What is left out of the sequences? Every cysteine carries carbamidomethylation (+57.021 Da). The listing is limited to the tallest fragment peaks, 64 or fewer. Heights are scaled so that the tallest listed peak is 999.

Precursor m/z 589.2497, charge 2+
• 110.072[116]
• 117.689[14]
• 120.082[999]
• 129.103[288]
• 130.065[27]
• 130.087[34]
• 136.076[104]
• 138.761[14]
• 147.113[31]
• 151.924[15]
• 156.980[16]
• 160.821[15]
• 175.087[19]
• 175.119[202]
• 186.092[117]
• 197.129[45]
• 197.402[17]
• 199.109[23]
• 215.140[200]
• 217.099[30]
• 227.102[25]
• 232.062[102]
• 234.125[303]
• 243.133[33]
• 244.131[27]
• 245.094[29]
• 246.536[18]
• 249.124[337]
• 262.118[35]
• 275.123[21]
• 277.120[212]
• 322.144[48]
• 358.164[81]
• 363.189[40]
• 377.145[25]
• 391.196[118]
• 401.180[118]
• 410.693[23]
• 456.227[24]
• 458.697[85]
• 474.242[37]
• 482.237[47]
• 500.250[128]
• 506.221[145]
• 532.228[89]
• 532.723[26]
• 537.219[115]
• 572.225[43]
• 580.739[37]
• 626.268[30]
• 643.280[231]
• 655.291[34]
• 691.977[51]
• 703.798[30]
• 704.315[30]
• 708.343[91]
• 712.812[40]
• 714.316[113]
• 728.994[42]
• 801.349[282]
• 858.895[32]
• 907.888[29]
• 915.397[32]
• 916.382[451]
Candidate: NFN[Deamidated]SAHDTDR [99%]
Modified residues: deamidation on N3
Chemical formula: C47H68N16O20
Matched intensity: 55%
Protein: Protein-glutamine gamma-glutamyltransferase E (TGM3, Q08188)
Residues: 296-305
Order not fixed by the main ion series: T8-D9
Assignments: Imm-F at 120.082 | y8 at 916.382 | a2 at 234.125 | y7 at 801.349 | y5 at 643.280 | y1 at 175.119 | y4 at 506.221 | y7²⁺ at 401.180 | y3 at 391.196 | Imm-H at 110.072 | y6 at 714.316 | y9²⁺ at 532.228 | y8²⁺ at 458.697 | y5²⁺ at 322.144 | prec-NH3²⁺ at 580.739 | b2 at 262.118 | b2-NH3 at 245.094 | b3 at 377.145

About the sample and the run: Species sampled: Homo sapiens. The fragmentation method was HCD.